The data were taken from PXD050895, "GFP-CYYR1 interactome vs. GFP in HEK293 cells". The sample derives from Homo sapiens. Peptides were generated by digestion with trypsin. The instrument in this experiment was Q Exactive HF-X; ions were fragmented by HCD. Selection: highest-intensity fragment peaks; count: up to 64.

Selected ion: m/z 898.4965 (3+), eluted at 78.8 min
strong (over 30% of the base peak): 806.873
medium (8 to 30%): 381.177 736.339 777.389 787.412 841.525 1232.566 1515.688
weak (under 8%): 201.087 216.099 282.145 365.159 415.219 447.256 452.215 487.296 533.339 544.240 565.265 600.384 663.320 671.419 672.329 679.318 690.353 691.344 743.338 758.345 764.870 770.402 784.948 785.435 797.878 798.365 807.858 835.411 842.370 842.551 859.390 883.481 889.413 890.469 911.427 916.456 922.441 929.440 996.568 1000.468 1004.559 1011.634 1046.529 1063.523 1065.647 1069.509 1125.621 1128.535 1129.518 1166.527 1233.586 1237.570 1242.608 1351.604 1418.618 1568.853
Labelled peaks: 487.296 [y(5)], 600.384 [y(6)], 671.419 [y(7)], 770.402 [b(8)], 784.948 [y(17) 2+], 841.525 [y(9)], 883.481 [b(9)], 996.568 [b(10)], 1004.559 [y(21)-NH3 2+], 1011.634 [y(11)], 1125.621 [b(11)], 1568.853 [y(17)]
Best match: GTLKPGDTIIEPTSGNTGIGLALAAAVR
ID confidence: 0.90
Could also be: none
Modified residues: none
Theoretical neutral mass: 2692.4759 Da
Precursor mass error: -3.1 ppm
Share of listed intensity explained: 11%
Bond coverage: 9 of 27
Protein: Cystathionine beta-synthase (CBS, P35520)
Protein positions: 134-161
Organism: Homo sapiens
Peptide ends: one end was not made by the enzyme
Order taken from the database: G1-T8, P12-T17, G18-I19, G20-L21, A24-R28